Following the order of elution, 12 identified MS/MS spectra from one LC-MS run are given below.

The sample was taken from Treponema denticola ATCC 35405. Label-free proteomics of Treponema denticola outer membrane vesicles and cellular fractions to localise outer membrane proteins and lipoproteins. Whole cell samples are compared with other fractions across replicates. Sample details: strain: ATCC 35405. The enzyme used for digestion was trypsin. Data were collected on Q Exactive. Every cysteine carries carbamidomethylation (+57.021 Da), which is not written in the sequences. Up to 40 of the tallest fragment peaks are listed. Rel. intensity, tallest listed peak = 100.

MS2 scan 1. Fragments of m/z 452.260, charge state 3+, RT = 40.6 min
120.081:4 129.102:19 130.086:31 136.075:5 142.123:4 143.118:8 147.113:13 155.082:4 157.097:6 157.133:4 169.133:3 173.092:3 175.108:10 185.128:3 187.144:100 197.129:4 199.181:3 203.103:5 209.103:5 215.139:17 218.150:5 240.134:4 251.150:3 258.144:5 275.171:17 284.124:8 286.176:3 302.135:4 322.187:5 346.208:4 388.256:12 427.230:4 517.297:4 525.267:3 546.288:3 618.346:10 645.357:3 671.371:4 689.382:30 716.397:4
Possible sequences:
  TTIALHAVAEAQK at M+2 (0.99)
Calculated monoisotopic mass: 1351.7460 Da
Taxon: Treponema denticola
Fragment matches: [(130.086, "y(1)-NH3+"), (129.102, "y(1)-H2O+"), (275.171, "y(2)+"), (147.113, "y(1)+"), (175.108, "a(2)+"), (322.187, "int. ALH"), (203.103, "b(2)+"), (258.144, "y(2)-NH3+"), (716.397, "y(7)+"), (427.230, "y(8)++"), (346.208, "y(3)+"), (645.357, "y(6)+"), (546.288, "y(5)+"), (286.176, "int. TIA")]

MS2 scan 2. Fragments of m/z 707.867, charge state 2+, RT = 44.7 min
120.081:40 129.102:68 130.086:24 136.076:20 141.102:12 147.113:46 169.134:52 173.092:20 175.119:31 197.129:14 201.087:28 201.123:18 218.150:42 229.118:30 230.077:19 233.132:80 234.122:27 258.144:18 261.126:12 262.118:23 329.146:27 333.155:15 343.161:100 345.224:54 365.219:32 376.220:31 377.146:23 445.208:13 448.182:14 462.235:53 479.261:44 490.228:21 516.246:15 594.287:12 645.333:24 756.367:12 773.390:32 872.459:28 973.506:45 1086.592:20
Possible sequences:
  AEQLTVQANN[Deamidated]GLR (0.98)
Calculated monoisotopic mass: 1413.7212 Da
Taxon: Treponema denticola
Fragment matches: [(345.224, "y(3)+"), (973.506, "y(9)+"), (773.390, "y(7)+"), (175.119, "y(1)+"), (872.459, "y(8)+"), (201.087, "b(2)+"), (329.146, "b(3)+"), (645.333, "y(6)+"), (1086.592, "y(10)+"), (173.092, "a(2)+"), (756.367, "y(7)-NH3+")]

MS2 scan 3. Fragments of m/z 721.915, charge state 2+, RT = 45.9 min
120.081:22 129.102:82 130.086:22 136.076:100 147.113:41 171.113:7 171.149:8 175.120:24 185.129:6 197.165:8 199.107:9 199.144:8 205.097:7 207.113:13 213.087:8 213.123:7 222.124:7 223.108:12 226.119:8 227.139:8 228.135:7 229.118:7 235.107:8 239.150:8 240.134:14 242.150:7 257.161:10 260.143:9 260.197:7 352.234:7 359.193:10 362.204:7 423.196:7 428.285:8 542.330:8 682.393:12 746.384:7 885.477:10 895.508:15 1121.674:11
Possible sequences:
  KQLINVGM[Oxidation]GGPAIK at M+1 (0.90)
Calculated monoisotopic mass: 1440.8123 Da
Taxon: Treponema denticola
Fragment matches: [(129.102, "y(1)-H2O+"), (147.113, "y(1)+"), (130.086, "y(1)-NH3+"), (240.134, "b(2)-NH3+"), (682.393, "y(8)-CH4SO+"), (1121.674, "y(12)-CH4SO+"), (257.161, "b(2)+"), (239.150, "b(2)-H2O+"), (542.330, "y(6)+"), (428.285, "y(4)+"), (226.119, "int. GPA"), (260.197, "y(2)+"), (352.234, "b(3)-H2O+"), (746.384, "y(8)+")]

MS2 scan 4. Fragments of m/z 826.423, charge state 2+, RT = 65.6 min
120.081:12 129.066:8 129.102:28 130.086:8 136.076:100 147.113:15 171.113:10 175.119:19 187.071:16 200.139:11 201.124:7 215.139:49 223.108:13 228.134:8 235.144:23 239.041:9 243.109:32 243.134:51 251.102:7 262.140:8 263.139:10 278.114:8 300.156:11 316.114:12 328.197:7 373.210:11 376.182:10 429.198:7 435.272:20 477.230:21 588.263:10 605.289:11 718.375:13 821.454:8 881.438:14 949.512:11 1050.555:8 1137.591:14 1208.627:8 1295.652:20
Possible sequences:
  AGNISASTGAGTIDFIR at M+1 (0.90)
Calculated monoisotopic mass: 1649.8373 Da
Taxon: Treponema denticola
Fragment matches: [(243.109, "b(3)+"), (1295.652, "y(13)+"), (435.272, "y(3)+"), (175.119, "y(1)+"), (1137.591, "y(11)+"), (120.081, "Imm-F"), (949.512, "y(9)+"), (1208.627, "y(12)+"), (1050.555, "y(10)+"), (129.066, "b(2)+"), (821.454, "y(7)+")]
Probably co-isolated: LELGEEVYLQTNDK, 2+, precursor 825.91. Ions: y(1)+ 147.113, b(2)+ 243.134, y(2)+ 262.140, y(3)+ 376.182, y(4)+ 477.230, y(5)+ 605.289, y(6)+ 718.375, y(7)+ 881.438

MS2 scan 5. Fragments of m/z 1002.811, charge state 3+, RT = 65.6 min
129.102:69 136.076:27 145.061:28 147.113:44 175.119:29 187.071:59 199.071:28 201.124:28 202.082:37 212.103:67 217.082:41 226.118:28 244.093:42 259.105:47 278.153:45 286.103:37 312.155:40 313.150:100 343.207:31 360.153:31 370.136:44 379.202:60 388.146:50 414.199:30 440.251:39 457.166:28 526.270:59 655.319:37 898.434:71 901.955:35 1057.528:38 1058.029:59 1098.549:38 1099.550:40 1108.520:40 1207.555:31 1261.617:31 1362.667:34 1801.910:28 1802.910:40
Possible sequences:
  SGGGESSEVTPNTPVDKTYTVGSVEFTMK at M+2 (0.99)
Calculated monoisotopic mass: 3003.4019 Da
Taxon: Treponema denticola
Fragment matches: [(313.150, "int. TPN"), (898.434, "y(8)+"), (129.102, "y(1)-H2O+"), (212.103, "int. PN"), (379.202, "y(3)+"), (187.071, "int. GE"), (1058.029, "y(19)++ iso1"), (526.270, "y(4)+"), (388.146, "b(5)+"), (259.105, "b(4)+"), (278.153, "y(2)+"), (147.113, "y(1)+"), (370.136, "b(5)-H2O+"), (244.093, "int. GGE"), (217.082, "int. ES"), (1099.550, "y(10)+ iso1"), (1802.910, "y(16)+ iso1"), (312.155, "int. PVD"), (440.251, "int. PVDK"), (1098.549, "y(10)+"), (1057.528, "y(19)++"), (202.082, "b(3)+"), (1362.667, "y(12)+"), (1261.617, "y(11)+"), (360.153, "a(5)+"), (414.199, "int. TPNT"), (457.166, "b(6)-H2O+"), (1801.910, "y(16)+"), (201.124, "int. VT"), (199.071, "int. ES-H2O"), (145.061, "b(2)+"), (136.076, "Imm-Y")]

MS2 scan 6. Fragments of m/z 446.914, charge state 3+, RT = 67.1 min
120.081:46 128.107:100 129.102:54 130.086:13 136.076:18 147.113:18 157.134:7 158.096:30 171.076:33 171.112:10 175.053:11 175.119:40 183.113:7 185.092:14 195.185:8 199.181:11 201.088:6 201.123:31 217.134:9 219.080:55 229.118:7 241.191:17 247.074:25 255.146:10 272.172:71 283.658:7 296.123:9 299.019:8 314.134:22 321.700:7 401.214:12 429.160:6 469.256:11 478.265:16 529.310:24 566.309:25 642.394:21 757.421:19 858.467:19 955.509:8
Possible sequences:
  [Acetyl]-LLDPTDLKEPR (0.90)
Calculated monoisotopic mass: 1337.7191 Da
Taxon: Treponema denticola
Fragment matches: [(128.107, "a(1)+"), (272.172, "y(2)+"), (175.119, "y(1)+"), (201.123, "int. LD-CO"), (529.310, "y(4)+"), (314.134, "int. DPT"), (642.394, "y(5)+"), (757.421, "y(6)+"), (858.467, "y(7)+"), (241.191, "a(2)+"), (478.265, "y(8)++"), (401.214, "y(3)+"), (469.256, "y(8)-H2O++"), (255.146, "y(2)-NH3+"), (296.123, "int. DPT-H2O"), (321.700, "y(5)++"), (229.118, "int. LD"), (429.160, "int. DPTD")]

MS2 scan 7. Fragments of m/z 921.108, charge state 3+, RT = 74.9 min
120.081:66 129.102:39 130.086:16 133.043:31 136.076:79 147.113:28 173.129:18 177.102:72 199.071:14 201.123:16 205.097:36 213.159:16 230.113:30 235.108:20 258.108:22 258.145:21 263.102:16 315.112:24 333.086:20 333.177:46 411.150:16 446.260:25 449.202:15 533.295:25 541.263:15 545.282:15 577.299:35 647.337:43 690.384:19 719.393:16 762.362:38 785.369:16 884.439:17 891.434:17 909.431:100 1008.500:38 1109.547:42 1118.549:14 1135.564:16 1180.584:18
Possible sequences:
  QETSIKDVYAIGDCATVFDNSLGEK at M+1 (0.99)
Calculated monoisotopic mass: 2759.2960 Da
Taxon: Treponema denticola
Fragment matches: [(909.431, "y(8)+"), (136.076, "Imm-Y"), (120.081, "Imm-F"), (333.177, "y(3)+"), (647.337, "y(6)+"), (1109.547, "y(10)+"), (129.102, "y(1)-H2O+"), (1008.500, "y(9)+"), (762.362, "y(7)+"), (133.043, "Imm-C(cam)"), (230.113, "a(2)+"), (147.113, "y(1)+"), (533.295, "y(5)+"), (446.260, "y(4)+"), (258.108, "b(2)+"), (258.145, "y(2)-H2O+"), (333.086, "int. GDC"), (235.108, "int. YA"), (173.129, "int. SI-CO"), (1180.584, "y(11)+"), (884.439, "b(8)-NH3+"), (785.369, "b(7)-NH3+"), (201.123, "int. SI"), (263.102, "int. FD"), (130.086, "y(1)-NH3+"), (1135.564, "b(10)+"), (541.263, "b(5)-H2O+"), (449.202, "int. DVYA")]

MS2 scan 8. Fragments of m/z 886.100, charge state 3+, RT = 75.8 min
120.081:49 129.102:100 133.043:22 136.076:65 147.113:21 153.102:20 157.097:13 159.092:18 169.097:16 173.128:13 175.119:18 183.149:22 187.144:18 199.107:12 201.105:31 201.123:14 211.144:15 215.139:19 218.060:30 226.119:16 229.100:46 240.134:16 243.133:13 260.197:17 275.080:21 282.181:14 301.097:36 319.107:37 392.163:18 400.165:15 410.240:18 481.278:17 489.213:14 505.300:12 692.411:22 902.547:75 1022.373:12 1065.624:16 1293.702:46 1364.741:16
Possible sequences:
  CGTVACVCGGIGVAPMYPIAQAFKK at M+1 (0.90)
Calculated monoisotopic mass: 2654.2841 Da
Taxon: Treponema denticola
Fragment matches: [(129.102, "y(1)-H2O+"), (902.547, "y(8)+"), (136.076, "Imm-Y"), (120.081, "Imm-F"), (229.100, "int. PM"), (1293.702, "y(11)+"), (319.107, "b(3)+"), (301.097, "b(3)-H2O+"), (201.105, "int. PM-CO"), (218.060, "b(2)+"), (183.149, "int. PI-CO"), (692.411, "y(6)+"), (133.043, "a(1)+"), (147.113, "y(1)+"), (275.080, "int. CGG"), (392.163, "int. PMY"), (410.240, "int. PIAQ"), (481.278, "int. PIAQA"), (1364.741, "y(12)+"), (169.097, "int. AP"), (400.165, "b(4)-H2O+"), (211.144, "int. PI"), (201.123, "int. TV"), (489.213, "b(5)+"), (282.181, "int. PIA"), (173.128, "int. TV-CO"), (157.097, "int. GV")]

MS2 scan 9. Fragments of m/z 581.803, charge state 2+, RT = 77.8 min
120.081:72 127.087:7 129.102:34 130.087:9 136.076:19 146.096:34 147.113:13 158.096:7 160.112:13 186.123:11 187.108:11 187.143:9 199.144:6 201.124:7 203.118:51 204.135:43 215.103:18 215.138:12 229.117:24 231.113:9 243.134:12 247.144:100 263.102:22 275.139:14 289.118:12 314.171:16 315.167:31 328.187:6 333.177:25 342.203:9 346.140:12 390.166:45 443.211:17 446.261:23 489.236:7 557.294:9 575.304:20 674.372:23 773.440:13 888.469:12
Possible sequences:
  [Delta:H(2)C(2)]-TFDVVELEGK (0.90)
Calculated monoisotopic mass: 1161.5918 Da
Taxon: Treponema denticola
Fragment matches: [(247.144, "a(2)+"), (120.081, "Imm-F"), (390.166, "b(3)+"), (204.135, "y(2)+"), (129.102, "y(1)-H2O+"), (315.167, "y(3)-H2O+"), (333.177, "y(3)+"), (229.117, "int. VE"), (674.372, "y(6)+"), (446.261, "y(4)+"), (263.102, "int. FD"), (575.304, "y(5)+"), (215.103, "int. DV"), (443.211, "int. DVVE"), (314.171, "int. DVV"), (275.139, "b(2)+"), (147.113, "y(1)+"), (773.440, "y(7)+"), (243.134, "int. EL"), (215.138, "int. EL-CO"), (888.469, "y(8)+"), (187.108, "y(2)-NH3+"), (186.123, "y(2)-H2O+"), (130.087, "y(1)-NH3+"), (342.203, "int. VEL"), (557.294, "y(5)-H2O+"), (201.124, "int. VE-CO"), (489.236, "b(4)+"), (328.187, "int. VVE"), (199.144, "int. VV")]

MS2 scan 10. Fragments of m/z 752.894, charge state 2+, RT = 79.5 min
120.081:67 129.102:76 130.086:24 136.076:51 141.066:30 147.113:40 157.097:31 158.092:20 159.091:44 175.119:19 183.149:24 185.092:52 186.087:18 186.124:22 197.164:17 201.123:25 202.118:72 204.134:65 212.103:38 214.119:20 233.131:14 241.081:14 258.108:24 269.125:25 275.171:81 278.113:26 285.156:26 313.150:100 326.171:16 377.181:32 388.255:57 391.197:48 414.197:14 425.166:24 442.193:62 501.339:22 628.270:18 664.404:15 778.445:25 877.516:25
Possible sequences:
  [Delta:H(2)C(2)]-TGQEWVNYLLAGK (0.90)
Calculated monoisotopic mass: 1503.7722 Da
Taxon: Treponema denticola
Fragment matches: [(313.150, "b(3)+"), (275.171, "y(3)+"), (129.102, "y(1)-H2O+"), (204.134, "y(2)+"), (442.193, "b(4)+"), (388.255, "y(4)+"), (185.092, "b(2)+"), (136.076, "Imm-Y"), (391.197, "int. NYL"), (159.091, "Imm-W"), (147.113, "y(1)+"), (377.181, "int. VNY"), (157.097, "a(2)+"), (278.113, "int. NY"), (285.156, "a(3)+"), (778.445, "y(7)+"), (877.516, "y(8)+"), (425.166, "b(4)-NH3+"), (130.086, "y(1)-NH3+"), (258.108, "int. QE"), (186.124, "y(2)-H2O+"), (501.339, "y(5)+"), (158.092, "int. GQ-CO"), (214.119, "int. VN"), (628.270, "b(5)+"), (186.087, "int. GQ"), (664.404, "y(6)+"), (414.197, "a(4)+")]

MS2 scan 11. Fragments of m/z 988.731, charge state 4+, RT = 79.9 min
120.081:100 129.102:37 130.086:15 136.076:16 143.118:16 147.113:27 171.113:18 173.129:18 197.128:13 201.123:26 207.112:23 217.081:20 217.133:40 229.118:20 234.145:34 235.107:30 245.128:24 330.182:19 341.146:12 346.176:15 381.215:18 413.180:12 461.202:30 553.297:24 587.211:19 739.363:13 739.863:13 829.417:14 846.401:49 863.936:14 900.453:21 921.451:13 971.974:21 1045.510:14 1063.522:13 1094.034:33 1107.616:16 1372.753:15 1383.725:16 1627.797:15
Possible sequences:
  FSLTTAAHAYGLDSLDTPFTDVEDFEGLRLDTAFSK at M+1 (0.90)
Calculated monoisotopic mass: 3949.8898 Da
Taxon: Treponema denticola
Fragment matches: [(120.081, "Imm-F"), (217.133, "int. PF-CO"), (129.102, "y(1)-H2O+"), (234.145, "y(2)+"), (1094.034, "y(19)++"), (235.107, "b(2)+"), (461.202, "int. DTPF"), (147.113, "y(1)+"), (201.123, "int. SL"), (553.297, "y(5)+"), (245.128, "int. PF"), (207.112, "a(2)+"), (971.974, "y(17)++"), (900.453, "b(9)+"), (229.118, "int. LD"), (217.081, "int. DT"), (330.182, "b(3)-H2O+"), (171.113, "int. GL"), (381.215, "y(3)+"), (173.129, "int. SL-CO"), (1383.725, "y(12)+"), (136.076, "Imm-Y"), (143.118, "int. GL-CO"), (1107.616, "y(10)+"), (346.176, "int. TPF"), (1627.797, "y(14)+"), (130.086, "y(1)-NH3+"), (1045.510, "y(18)++"), (829.417, "b(8)+"), (863.936, "y(15)++"), (1063.522, "b(10)+"), (921.451, "y(16)++")]

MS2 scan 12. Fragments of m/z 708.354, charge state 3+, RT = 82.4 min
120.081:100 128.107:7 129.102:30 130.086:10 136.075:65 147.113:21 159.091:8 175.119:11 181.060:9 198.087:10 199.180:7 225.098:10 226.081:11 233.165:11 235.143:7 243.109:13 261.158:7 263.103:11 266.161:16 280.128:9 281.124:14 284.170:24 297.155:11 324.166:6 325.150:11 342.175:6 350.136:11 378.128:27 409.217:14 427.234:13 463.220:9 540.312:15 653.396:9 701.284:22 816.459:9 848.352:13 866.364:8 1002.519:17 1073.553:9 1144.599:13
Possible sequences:
  QNVFDDFIAAGEYLIE[Methyl]HK (0.90)
Calculated monoisotopic mass: 2122.0371 Da
Taxon: Treponema denticola
Fragment matches: [(120.081, "Imm-F"), (136.075, "Imm-Y"), (129.102, "y(1)-H2O+"), (378.128, "int. FDD"), (284.170, "y(2)+"), (701.284, "b(6)-H2O+"), (147.113, "y(1)+"), (1002.519, "y(8)+"), (266.161, "y(2)-H2O+"), (540.312, "y(4)+"), (409.217, "y(3)-H2O+"), (281.124, "int. E[Methyl]H"), (427.234, "y(3)+"), (848.352, "b(7)-H2O+"), (1144.599, "y(10)+"), (243.109, "b(2)+"), (226.081, "b(2)-NH3+"), (325.150, "b(3)-NH3+"), (233.165, "int. FI-CO"), (263.103, "int. FD"), (350.136, "int. GEY"), (225.098, "b(2)-H2O+"), (130.086, "y(1)-NH3+"), (463.220, "int. GEYL"), (816.459, "y(6)+"), (653.396, "y(5)+"), (1073.553, "y(9)+"), (866.364, "b(7)+"), (261.158, "int. FI"), (342.175, "b(3)+"), (324.166, "b(3)-H2O+")]